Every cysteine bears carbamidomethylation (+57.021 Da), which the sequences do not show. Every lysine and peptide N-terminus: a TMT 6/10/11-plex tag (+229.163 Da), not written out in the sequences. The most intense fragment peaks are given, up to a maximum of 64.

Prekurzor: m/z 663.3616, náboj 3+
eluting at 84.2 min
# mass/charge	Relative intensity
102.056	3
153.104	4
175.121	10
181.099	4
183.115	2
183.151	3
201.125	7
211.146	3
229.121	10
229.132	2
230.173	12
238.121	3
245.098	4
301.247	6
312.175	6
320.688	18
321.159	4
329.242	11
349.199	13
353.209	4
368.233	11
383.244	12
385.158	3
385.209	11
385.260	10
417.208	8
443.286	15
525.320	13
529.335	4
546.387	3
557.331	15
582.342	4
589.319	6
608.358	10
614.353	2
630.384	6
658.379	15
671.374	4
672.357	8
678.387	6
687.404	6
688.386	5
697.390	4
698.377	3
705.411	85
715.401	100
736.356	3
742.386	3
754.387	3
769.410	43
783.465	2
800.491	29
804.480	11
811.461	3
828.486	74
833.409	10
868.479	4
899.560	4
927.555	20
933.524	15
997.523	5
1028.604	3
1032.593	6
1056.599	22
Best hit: VNNTGLVEVPM[Oxidation]GM[Oxidation]PLR
Certainty: 99%
Competing matches: none found
Formula: C82[13C]4H147N22[15N]O26S2
Calculated monoisotopic mass: 1987.0434 Da
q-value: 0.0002
Protein match: NADH dehydrogenase (Quinone) (Dhaf_1397, B8FNS8)
Location: 360-375
Taxon: Desulfitobacterium hafniense
Observed mass: 1987.063 Da
Residues whose order the peaks leave open: G12-M13, P14-L15
Fragment matches: 102.056 (imm E) | 175.121 (y1) | 183.151 (internal PL-CO) | 201.125 (internal VE-CO) | 211.146 (internal PL) | 229.121 (internal VE) | 230.173 (tag ion) | 245.098 (internal PM[Oxidation]) | 301.247 (a1) | 329.242 (b1) | 368.233 (y3-NH3) | 385.209 (y7-CH4SO^2) | 385.260 (y3) | 417.208 (y7^2) | 443.286 (b2) | 525.320 (y5-CH4SO) | 529.335 (a3) | 557.331 (b3) | 589.319 (y5) | 630.384 (a4) | 658.379 (b4) | 672.357 (y6-CH4SO) | 687.404 (a5) | 697.390 (b5-H2O) | 698.377 (b5-NH3) | 715.401 (b5) | 736.356 (y6) | 769.410 (y7-CH4SO) | 800.491 (a6) | 811.461 (b6-NH3) | 828.486 (b6) | 833.409 (y7) | 868.479 (y8-CH4SO) | 899.560 (a7) | 927.555 (b7) | 997.523 (y9-CH4SO) | 1028.604 (a8) | 1056.599 (b8)

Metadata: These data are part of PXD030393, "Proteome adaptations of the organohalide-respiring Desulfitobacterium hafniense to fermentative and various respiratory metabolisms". The sample analysed here came from Desulfitobacterium hafniense DCB-2. Conditions of this sample: strain: DCB-2; material: cells; extract: OFF-Gel peptide fraction; fraction: 07. The peptides come from proteins digested with trypsin. MS instrument: Orbitrap Fusion Lumos | fragmentation: HCD.